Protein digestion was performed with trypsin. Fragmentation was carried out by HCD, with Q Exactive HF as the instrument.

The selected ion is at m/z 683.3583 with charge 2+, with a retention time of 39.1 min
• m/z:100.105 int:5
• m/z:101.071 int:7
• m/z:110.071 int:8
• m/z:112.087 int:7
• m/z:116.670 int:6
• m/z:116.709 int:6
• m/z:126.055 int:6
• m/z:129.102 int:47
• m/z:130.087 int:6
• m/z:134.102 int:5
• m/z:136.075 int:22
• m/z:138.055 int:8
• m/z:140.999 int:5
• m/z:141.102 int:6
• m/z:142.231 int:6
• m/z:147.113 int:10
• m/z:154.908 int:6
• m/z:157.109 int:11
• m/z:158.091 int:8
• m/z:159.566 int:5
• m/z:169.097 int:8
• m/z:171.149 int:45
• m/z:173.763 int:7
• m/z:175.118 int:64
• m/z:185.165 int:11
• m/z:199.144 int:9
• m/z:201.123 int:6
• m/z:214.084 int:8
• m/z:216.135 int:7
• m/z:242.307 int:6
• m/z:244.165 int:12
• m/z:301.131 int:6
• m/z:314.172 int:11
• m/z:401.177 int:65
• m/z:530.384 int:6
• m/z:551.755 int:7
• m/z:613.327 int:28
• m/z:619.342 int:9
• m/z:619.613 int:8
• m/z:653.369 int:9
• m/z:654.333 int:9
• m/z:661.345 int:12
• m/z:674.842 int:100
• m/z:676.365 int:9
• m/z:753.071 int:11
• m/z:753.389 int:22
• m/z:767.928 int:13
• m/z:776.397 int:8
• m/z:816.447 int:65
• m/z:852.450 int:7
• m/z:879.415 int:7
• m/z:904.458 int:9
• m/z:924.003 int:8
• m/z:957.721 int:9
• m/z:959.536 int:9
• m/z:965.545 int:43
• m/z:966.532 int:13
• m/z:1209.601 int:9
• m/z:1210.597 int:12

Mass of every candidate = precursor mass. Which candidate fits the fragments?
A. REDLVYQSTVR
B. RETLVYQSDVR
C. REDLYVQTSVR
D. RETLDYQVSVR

(A)

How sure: secure, 99%
Peak annotations:
imm(Q)	101.071
imm(R-NH3)	112.087
imm(Y)	136.075
y1-H2O	157.109
y1-NH3	158.091
y1	175.118
internal-TV	201.123
b3	401.177
b5	613.327
precursor-NH3^2+	674.842
y6	753.389
b6	776.397
y7	852.450
b7	904.458
y8	965.545
y10	1209.601
y10 iso1	1210.597